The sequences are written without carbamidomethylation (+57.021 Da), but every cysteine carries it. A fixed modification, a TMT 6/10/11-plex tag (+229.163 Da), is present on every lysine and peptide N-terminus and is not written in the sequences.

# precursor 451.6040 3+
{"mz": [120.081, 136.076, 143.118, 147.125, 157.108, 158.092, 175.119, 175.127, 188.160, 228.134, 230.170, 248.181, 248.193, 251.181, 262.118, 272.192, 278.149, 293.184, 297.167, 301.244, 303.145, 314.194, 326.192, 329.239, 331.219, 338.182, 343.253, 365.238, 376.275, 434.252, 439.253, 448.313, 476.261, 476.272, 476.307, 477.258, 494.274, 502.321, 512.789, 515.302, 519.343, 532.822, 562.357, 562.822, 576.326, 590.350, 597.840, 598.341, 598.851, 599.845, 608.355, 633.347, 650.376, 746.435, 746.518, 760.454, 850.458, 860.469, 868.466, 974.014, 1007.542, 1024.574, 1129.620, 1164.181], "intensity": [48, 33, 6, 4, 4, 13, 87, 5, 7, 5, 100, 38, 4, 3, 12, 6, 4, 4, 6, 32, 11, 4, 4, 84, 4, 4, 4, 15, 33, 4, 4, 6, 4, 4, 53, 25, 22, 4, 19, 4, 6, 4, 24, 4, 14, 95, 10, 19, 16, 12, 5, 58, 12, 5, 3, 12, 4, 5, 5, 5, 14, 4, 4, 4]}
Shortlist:
* VFNLGVYRR (confidence 99%)
Modified residues: only the fixed ones | Molecular formula: C60[13C]4H102N17[15N]O14 | Theoretical neutral mass: 1351.7927 Da | Bonds covered: 7 of 8 | Protein match: 6-phosphofructo-2-kinase/fructose-2,6-bisphosphatase 2 (PFKFB2, O60825) | Observed mass: 1351.790 Da
Ions assigned: {"230.17": "tag ion", "590.35": "b3", "175.12": "y1", "329.24": "b1", "633.35": "y5-NH3", "476.31": "b2", "120.08": "imm F", "136.08": "imm Y", "301.24": "a1", "477.26": "y3-NH3", "562.36": "a3", "512.79": "y8²⁺", "1007.54": "y8-NH3", "576.33": "y4-NH3", "158.09": "y1-NH3", "760.45": "b5", "262.12": "internal-FN", "650.38": "y5", "448.31": "a2", "228.13": "internal-NL", "746.44": "y6-NH3", "860.47": "y7-NH3", "476.27": "y3-H2O", "314.19": "y2-NH3", "476.26": "internal-GVYR", "1024.57": "y8", "439.25": "y7²⁺", "157.11": "y1-H2O", "331.22": "y2"}

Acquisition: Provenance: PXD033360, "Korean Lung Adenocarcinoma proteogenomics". Organism of origin: Homo sapiens. Sample details: material: lung tissue; clinical group: never-smoker lung adenocarcinoma without EGFR or ALK alteration; extract: tryptic peptides, high-pH reversed-phase fraction, global proteome; fraction: 2. Cleavage enzyme: trypsin. Fragmentation was carried out by HCD, with Q Exactive as the instrument.